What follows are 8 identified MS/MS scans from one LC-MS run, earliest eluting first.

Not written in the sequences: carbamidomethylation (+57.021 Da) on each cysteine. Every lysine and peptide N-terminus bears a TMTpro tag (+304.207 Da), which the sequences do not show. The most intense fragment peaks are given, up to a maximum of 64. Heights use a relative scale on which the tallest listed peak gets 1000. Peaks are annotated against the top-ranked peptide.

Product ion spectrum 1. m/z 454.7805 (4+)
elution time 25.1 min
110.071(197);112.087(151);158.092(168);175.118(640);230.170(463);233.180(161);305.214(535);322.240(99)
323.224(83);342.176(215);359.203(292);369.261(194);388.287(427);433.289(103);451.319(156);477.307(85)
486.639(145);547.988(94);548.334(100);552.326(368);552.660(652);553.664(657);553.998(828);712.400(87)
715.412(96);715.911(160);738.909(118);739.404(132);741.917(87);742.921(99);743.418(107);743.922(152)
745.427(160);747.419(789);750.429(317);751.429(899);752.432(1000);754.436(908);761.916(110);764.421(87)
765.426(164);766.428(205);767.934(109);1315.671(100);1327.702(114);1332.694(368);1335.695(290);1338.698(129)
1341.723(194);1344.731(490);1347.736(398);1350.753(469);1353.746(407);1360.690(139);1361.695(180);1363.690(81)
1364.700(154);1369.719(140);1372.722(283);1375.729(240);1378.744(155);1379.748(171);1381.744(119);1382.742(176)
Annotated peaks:
  112.087 imm. R-NH3
  158.092 y1-NH3
  175.118 y1
  305.214 cleaved tag
  342.176 y3-NH3
  359.203 y3
  369.261 b1++
  433.289 b2++
  486.639 b4+++
Call: KQCKPSR
Match probability: 90%
Taxon: Homo sapiens; Stretches of unproven order: C3-K4, P5-S6

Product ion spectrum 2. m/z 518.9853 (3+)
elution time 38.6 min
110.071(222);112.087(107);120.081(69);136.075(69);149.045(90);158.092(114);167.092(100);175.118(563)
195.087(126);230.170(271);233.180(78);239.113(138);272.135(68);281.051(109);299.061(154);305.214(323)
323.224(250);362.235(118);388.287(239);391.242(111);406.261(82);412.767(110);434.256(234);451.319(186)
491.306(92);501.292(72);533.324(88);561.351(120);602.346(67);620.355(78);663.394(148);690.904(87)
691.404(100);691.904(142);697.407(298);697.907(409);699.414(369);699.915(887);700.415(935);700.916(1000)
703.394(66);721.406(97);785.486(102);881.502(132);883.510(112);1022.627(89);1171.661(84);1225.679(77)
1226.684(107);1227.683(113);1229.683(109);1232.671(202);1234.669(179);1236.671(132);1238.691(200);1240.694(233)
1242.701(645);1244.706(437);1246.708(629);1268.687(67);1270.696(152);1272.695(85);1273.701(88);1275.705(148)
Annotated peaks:
  112.087 imm. R-NH3
  158.092 y1-NH3
  175.118 y1
  272.135 y2-NH3
  305.214 cleaved tag
  406.261 a1
  434.256 b1
  533.324 b2
  561.351 y7++
  602.346 b3-H2O
  620.355 b3
  703.394 b4-H2O
  721.406 b4
  1022.627 y6
Call: EVSTLKNR
Match probability: 90%
Taxon: Homo sapiens; Stretches of unproven order: L5-N7

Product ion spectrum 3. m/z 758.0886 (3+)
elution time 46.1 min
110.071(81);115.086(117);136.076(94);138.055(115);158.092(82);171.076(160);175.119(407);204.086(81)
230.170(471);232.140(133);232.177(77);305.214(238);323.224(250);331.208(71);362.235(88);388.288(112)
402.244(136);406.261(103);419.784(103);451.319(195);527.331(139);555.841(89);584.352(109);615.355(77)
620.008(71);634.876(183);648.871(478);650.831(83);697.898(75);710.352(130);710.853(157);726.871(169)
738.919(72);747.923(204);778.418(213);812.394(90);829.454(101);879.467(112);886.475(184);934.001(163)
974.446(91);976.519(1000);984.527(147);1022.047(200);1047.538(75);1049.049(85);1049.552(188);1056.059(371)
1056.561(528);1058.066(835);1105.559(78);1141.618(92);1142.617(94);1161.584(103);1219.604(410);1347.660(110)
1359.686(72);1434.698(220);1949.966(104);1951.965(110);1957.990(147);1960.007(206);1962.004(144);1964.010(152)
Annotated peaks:
  136.076 imm. Y
  158.092 y1-NH3
  175.119 y1
  232.140 y2
  305.214 cleaved tag
  331.208 y3
  402.244 y4
  406.261 b1
  419.784 b2++
  527.331 b4++
  555.841 b5++
  584.352 b6++
  615.355 y6
  648.871 b7++
  738.919 b9-H2O++
  747.923 b9++
  778.418 y7
  829.454 b10++
  879.467 y8
  886.475 b11++
  934.001 y15++
  976.519 y9
  1105.559 y10
  1219.604 y12
  1347.660 y13
  1434.698 y14
Call: TKSQGGEPTYNVAVGR
Match probability: 99%
Taxon: Homo sapiens; Stretches of unproven order: none

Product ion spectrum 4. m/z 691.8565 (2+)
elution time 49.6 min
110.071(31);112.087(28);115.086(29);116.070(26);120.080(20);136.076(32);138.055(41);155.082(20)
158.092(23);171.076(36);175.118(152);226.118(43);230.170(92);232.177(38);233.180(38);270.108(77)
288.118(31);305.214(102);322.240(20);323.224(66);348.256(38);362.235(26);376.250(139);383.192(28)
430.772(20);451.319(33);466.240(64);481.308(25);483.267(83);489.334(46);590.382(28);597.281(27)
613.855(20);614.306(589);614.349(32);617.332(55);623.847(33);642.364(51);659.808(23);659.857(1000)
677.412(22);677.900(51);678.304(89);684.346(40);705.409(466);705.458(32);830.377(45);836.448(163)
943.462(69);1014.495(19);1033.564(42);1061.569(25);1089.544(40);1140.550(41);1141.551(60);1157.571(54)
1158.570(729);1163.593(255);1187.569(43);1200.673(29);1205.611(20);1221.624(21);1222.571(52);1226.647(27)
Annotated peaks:
  112.087 imm. R-NH3
  158.092 y1-NH3
  175.118 y1
  305.214 cleaved tag
  348.256 a1
  376.250 b1
  483.267 y4-CH4SO
  489.334 b2
  590.382 b3
  614.306 y5-CH4SO
  659.857 prec-CH4SO++
  677.412 a4
  678.304 y5
  705.409 b4
  830.377 y7-CH4SO
  836.448 b5
  943.462 y8-CH4SO
Call: ALTDMPQM[Oxidation]R
Match probability: 99%
Taxon: Homo sapiens; Stretches of unproven order: P6-M8

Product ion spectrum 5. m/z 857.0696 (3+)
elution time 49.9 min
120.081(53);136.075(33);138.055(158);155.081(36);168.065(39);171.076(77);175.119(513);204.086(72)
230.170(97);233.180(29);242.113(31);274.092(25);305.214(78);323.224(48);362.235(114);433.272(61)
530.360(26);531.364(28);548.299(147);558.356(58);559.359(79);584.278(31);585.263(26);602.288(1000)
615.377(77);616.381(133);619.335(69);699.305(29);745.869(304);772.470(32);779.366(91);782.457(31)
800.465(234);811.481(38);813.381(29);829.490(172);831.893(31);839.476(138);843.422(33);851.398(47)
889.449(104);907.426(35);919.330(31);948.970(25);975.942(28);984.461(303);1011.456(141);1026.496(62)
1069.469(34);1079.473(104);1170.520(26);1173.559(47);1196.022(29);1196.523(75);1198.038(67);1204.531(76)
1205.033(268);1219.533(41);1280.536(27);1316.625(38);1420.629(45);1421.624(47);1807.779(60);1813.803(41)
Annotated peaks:
  120.081 imm. F
  175.119 y1
  305.214 cleaved tag
  433.272 b1
  548.299 b2
  584.278 y5-H2O
  585.263 y5-NH3
  602.288 y5
  619.335 b3
  699.305 y6-H2O
  745.869 y14++
  779.366 b4
  831.893 y16++
  851.398 prec-NH3+++
  907.426 b5
  975.942 y18++
  984.461 b16++
  1011.456 y19++
  1026.496 y9-NH3
  1079.473 b7
  1173.559 y10-NH3
  1198.038 b20++
  1280.536 b10
Call: QDACQGDSGGVFAVRDPNTDR
Match probability: 90%
Taxon: Homo sapiens; Stretches of unproven order: G6-D7, S8-G10, V11-D16, P17-D20

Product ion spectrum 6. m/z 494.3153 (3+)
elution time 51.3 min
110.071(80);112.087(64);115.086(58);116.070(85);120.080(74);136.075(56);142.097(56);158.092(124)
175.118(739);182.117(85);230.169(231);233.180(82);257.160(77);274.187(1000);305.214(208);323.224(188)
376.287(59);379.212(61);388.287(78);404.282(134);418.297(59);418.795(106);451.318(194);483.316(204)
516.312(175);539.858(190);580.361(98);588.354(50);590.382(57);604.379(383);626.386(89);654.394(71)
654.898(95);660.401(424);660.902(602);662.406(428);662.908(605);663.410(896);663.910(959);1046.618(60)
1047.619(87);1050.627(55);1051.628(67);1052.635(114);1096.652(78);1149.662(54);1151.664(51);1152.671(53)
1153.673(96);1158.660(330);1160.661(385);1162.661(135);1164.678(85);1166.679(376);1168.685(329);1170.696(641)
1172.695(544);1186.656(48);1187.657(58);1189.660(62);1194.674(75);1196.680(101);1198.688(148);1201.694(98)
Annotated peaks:
  112.087 imm. R-NH3
  158.092 y1-NH3
  175.118 y1
  257.160 y2-NH3
  274.187 y2
  305.214 cleaved tag
  376.287 a1
  404.282 b1
  418.795 b2++
  483.316 b3++
  516.312 y4
  539.858 b4++
  604.379 b5++
Call: VKELEVR
Match probability: 99%
Stretches of unproven order: none

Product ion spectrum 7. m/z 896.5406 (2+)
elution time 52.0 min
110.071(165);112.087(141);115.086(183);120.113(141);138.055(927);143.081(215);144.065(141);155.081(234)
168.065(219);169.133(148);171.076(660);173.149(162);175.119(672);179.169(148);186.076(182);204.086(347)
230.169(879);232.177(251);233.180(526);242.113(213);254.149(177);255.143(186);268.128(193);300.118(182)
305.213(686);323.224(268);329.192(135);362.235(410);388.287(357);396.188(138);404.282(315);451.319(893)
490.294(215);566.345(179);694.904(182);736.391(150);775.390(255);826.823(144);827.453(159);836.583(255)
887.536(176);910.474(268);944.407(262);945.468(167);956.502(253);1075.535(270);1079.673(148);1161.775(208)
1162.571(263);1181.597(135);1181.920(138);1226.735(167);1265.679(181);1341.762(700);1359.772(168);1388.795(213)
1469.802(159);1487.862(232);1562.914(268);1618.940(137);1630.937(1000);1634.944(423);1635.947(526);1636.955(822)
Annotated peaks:
  305.213 cleaved tag
  404.282 b1
  451.319 y1
  566.345 y2
  694.904 y6++
  827.453 y4
  836.583 b2
  887.536 prec-H2O++
  956.502 y5
  1079.673 b4
  1226.735 b5
  1341.762 b6
  1388.795 y6
Call: VKENFDK
Match probability: 99%
Stretches of unproven order: none

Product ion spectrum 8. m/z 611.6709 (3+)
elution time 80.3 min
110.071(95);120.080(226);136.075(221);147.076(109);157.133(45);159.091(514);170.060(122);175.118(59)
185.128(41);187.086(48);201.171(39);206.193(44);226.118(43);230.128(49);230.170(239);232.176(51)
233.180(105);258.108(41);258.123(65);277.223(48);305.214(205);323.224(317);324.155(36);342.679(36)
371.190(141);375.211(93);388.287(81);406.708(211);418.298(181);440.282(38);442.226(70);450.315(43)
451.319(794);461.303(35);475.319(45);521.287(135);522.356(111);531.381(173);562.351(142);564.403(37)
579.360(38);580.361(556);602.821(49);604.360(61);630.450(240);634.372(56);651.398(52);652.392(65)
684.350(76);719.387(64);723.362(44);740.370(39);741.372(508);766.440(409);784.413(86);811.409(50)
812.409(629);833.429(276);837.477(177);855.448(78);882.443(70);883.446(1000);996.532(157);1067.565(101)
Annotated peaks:
  136.075 imm. Y
  157.133 int(AL-CO)
  159.091 imm. W
  185.128 int(AL)
  230.128 int(AW-CO)
  258.123 int(AW)
  305.214 cleaved tag
  375.211 y3-NH3++
  451.319 y1
  521.287 b2
  562.351 y2-H2O
  580.361 y2
  684.350 b3
  723.362 b4-H2O
  741.372 b4
  766.440 y3
  784.413 a5
  812.409 b5
  837.477 y4
  855.448 a6
  883.446 b6
  996.532 b7
  1067.565 b8
Call: SEYGAALAWEK
Match probability: 99%
Taxon: Homo sapiens; Stretches of unproven order: S1-E2

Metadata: The material is from Homo sapiens. The enzyme used for digestion was trypsin. Acquisition: HCD on Orbitrap Exploris 480.